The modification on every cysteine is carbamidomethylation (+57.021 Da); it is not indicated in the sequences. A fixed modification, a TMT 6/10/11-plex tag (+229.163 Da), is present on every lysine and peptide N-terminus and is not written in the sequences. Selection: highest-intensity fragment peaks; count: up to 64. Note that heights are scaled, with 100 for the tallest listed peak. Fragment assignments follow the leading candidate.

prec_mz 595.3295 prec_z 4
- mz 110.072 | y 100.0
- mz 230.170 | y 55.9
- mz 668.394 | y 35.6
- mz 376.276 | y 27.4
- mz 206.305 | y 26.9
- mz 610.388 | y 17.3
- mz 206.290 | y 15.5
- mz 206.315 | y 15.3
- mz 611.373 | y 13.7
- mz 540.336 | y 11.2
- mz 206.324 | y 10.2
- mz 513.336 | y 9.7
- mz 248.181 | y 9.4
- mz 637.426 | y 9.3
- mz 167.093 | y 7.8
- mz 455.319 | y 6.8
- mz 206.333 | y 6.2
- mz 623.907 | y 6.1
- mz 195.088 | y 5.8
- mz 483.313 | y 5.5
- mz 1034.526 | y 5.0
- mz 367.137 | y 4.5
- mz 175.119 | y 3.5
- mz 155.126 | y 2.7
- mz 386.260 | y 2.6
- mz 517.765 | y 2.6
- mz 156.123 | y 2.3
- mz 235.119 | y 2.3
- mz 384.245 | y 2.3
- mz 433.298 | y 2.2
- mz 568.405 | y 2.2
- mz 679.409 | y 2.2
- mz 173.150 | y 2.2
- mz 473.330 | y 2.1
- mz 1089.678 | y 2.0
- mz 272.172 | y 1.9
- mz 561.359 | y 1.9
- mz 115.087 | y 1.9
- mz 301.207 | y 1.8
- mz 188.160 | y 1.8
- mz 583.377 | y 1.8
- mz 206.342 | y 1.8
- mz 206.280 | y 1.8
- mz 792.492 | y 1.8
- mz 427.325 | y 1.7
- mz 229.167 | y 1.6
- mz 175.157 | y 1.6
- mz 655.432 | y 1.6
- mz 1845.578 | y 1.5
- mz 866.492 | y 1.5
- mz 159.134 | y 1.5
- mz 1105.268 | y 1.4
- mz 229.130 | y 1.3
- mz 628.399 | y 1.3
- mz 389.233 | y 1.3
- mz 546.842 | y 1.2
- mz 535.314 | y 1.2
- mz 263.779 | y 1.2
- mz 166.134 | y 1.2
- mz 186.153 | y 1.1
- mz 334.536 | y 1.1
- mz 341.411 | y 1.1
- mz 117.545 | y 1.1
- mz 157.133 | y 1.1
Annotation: imm. H at 110.07 | internal GH-CO at 167.09 | internal GH at 195.09 | tag ion at 230.17 | internal PH at 235.12 | internal HGGD at 367.14 | y1+ at 376.28 | b2+ at 384.25 | a3+ at 455.32 | b3+ at 483.31 | y2+ at 513.34 | b10++ at 517.77 | b4+ at 540.34 | internal PKL at 568.41 | a5+ at 583.38 | y3+ at 610.39 | b5+ at 611.37 | y7-H3PO4++ at 623.91 | b6+ at 668.39 | y4-H3PO4+ at 679.41 | y5-H3PO4+ at 792.49 | b10+ at 1034.53
Candidates, best first:
1. PGVGAGHGGDPKLS[Phospho]PHK (99%)
Modified residues: phosphorylation on S14; Molecular formula: C94[13C]12H172N26[15N]3O30P; Error: +0.5 ppm; Order taken from the database: P1-G2, H7-D10, P11-S14

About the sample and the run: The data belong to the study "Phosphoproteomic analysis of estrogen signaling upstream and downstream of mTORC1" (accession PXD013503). Organism: Homo sapiens. Sample conditions: strain: MCF-7; material: cells; mixed conditions: estrogen; estrogen plus rapamycin. Mass spectrometer used: Q Exactive.